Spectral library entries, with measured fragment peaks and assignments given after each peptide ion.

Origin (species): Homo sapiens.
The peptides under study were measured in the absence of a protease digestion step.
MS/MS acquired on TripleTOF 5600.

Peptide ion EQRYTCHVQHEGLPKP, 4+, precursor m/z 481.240
102.057   8
110.074   36 "imm. H"
116.073   36
116.080   9
129.103   43
129.114   9 "imm. R"
136.077   9 "imm. Y"
221.102   9
226.154   64 "y2-H2O"
249.098   8
267.110   9
306.116   7
306.126   7
341.219   9 "y3"
396.202   8 "b3-H2O"
476.732   7 "prec-H2O(4+)"
509.230   7 "b8(2+)"
511.326   6 "y5"
531.279   8
706.312   6 "b11(2+)"
763.313   6 "b6-H2O"
777.360   9
781.338   13 "b6"
781.354   6
791.351   6 "b13(2+)"
817.428   6
890.399   19 "a7"
890.420   7
918.388   19 "b7"
918.413   13
952.947   7
961.026   5
971.451   8
989.452   12
989.481   7
1017.461   9 "b8"
1017.472   9
1017.494   6
1117.529   6
1127.471   10
1127.514   8 "b9-H2O"
1145.513   24 "b9"
1145.531   13
1145.554   8
1254.586   8 "a10"
1282.574   10 "b10"
1282.597   6
1440.936   8
1441.200   8
1450.600   7
1450.632   6 "b12-H2O"
1468.634   18 "b12"
1468.657   29
1535.686   5
1535.721   9
1553.738   13
1553.764   8
1563.654   5
1581.725   24 "b13"
1581.776   11
1806.891   10 "b15"
1902.942   19
1920.938   100
1920.981   20
Certainty: 99%

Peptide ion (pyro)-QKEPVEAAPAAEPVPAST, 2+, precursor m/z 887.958
141.106   13
189.088   8 "y2-H2O"
199.095   6
204.087   9
207.099   9 "y2"
240.135   14 "b2"
242.123   11
251.107   11
256.135   18
274.093   11
288.120   6
311.175   10 "internal-AAPA"
324.141   6
326.167   18
337.193   22
339.175   13
345.181   6
351.169   10 "b3-H2O"
357.176   22 "y4-H2O"
369.177   33 "b3"
375.192   67 "y4"
395.200   7
397.200   12
422.217   8
437.219   6
440.228   11
466.235   18 "b4"
468.248   12 "internal-PVEAA"
537.297   20
553.295   5 "y6-H2O"
565.309   46 "b5"
571.313   11 "y6"
589.334   10
591.316   7
608.323   9
636.331   10
640.316   9
731.265   8
733.431   8
737.361   8
765.378   35 "b7"
773.179   6
791.402   12
808.412   9
818.412   16 "b8-H2O"
836.409   51 "b8"
854.400   6
879.425   6 "prec-NH3(2+)"
903.434   9
933.473   10 "b9"
939.482   27 "y10"
947.452   6
961.480   6
994.499   7
1005.498   6
1033.557   6
1076.553   9
1172.594   9
1204.593   41 "b12"
1359.656   9
1372.702   10
1382.655   7
1400.709   100 "b14"
1919.945   14
Certainty: 90%